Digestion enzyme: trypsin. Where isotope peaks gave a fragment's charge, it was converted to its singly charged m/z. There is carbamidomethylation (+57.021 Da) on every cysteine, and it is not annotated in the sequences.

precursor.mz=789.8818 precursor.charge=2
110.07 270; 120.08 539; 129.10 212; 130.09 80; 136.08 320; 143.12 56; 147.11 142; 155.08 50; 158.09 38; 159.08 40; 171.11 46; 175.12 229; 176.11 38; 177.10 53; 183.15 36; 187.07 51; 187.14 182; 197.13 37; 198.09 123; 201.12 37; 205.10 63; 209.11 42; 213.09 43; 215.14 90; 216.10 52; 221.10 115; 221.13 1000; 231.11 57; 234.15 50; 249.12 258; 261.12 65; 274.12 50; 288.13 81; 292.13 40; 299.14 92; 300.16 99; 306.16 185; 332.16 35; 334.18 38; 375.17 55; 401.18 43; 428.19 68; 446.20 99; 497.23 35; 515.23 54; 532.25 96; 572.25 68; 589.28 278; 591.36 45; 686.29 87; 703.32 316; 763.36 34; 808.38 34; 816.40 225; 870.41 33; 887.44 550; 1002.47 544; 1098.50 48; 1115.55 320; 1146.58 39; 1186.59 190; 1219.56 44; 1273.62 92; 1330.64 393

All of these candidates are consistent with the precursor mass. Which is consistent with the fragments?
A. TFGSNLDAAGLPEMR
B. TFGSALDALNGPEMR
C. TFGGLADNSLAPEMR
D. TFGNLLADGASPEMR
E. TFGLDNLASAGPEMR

B
b and y ions matched to peaks: 7 for A, 13 for B, 6 for C, 6 for D and 7 for E.

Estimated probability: 99%
Identified fragments:
221.13 a2+
887.44 y8+
1002.47 y9+
120.08 Imm-F
1330.64 y13+
1115.55 y10+
703.32 y6+
589.28 y5+
249.12 b2+
175.12 y1+
816.40 y7+
1186.59 y11+
306.16 y2+
198.09 internal GSA-H2O
300.16 internal ALD
446.20 b5-H2O+
532.25 y4+
686.29 y6-NH3+
288.13 b3-H2O+
572.25 y5-NH3+
205.10 internal FG
231.11 b2-H2O+
375.17 b4-H2O+
515.23 y4-NH3+
177.10 internal FG-CO
216.10 internal GSA
187.07 internal DA
155.08 internal GP
274.12 internal FGS-H2O
159.08 internal SA
292.13 internal FGS
158.09 y1-NH3+
763.36 b8+
870.41 y8-NH3+